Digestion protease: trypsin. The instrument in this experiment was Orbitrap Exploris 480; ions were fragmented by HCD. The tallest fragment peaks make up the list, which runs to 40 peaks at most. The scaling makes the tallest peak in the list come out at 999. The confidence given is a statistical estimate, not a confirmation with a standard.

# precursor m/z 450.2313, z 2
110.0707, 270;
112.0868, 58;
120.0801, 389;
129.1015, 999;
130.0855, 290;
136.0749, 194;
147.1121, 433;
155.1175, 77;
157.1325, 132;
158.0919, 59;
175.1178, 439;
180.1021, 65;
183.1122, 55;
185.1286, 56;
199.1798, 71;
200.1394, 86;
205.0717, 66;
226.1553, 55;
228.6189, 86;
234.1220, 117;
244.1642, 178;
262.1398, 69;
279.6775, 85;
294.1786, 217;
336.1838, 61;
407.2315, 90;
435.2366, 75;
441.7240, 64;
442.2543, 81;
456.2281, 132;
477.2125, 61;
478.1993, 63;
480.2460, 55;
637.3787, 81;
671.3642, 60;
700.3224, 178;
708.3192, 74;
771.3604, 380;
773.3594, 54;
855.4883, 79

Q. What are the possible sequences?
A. KAGYGEFK
P(correct): 0.99

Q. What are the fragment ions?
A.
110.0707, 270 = none;
112.0868, 58 = none;
120.0801, 389 = imm F;
129.1015, 999 = y1-H2O;
130.0855, 290 = y1-NH3;
136.0749, 194 = imm Y;
147.1121, 433 = y1;
155.1175, 77 = none;
157.1325, 132 = none;
158.0919, 59 = none;
175.1178, 439 = none;
180.1021, 65 = none;
183.1122, 55 = b2-NH3;
185.1286, 56 = none;
199.1798, 71 = none;
200.1394, 86 = b2;
205.0717, 66 = none;
226.1553, 55 = none;
228.6189, 86 = none;
234.1220, 117 = none;
244.1642, 178 = none;
262.1398, 69 = none;
279.6775, 85 = none;
294.1786, 217 = y2;
336.1838, 61 = none;
407.2315, 90 = none;
435.2366, 75 = none;
441.7240, 64 = precursor-NH3++;
442.2543, 81 = none;
456.2281, 132 = none;
477.2125, 61 = none;
478.1993, 63 = none;
480.2460, 55 = y4;
637.3787, 81 = none;
671.3642, 60 = none;
700.3224, 178 = y6;
708.3192, 74 = none;
771.3604, 380 = y7;
773.3594, 54 = none;
855.4883, 79 = none

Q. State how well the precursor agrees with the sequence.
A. m/z (calc) = 450.2347; error = -7.6 ppm.